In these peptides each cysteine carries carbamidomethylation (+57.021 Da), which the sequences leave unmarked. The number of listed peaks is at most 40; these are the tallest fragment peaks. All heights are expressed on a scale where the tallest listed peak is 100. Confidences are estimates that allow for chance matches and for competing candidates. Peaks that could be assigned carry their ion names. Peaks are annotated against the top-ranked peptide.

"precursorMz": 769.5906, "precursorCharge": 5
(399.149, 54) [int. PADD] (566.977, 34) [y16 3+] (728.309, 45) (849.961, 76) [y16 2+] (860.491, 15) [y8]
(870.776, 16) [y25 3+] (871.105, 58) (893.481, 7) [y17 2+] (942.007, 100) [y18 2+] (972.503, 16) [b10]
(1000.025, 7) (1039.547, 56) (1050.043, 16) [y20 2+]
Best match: EGSITSVQAVYVPADDLTDPSPATTFAHLDATVVLSR
Estimated confidence: 60%

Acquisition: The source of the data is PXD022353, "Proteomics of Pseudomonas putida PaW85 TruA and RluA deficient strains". The sample is from Pseudomonas putida KT2440. Recorded for this sample: strain: PaW85 (KT2440 isogenic); material: whole cells; genotype: wild type; medium: M9 glucose + casamino acids; time: mid-log phase. Digestion protease: trypsin. The instrument used was LTQ Orbitrap XL.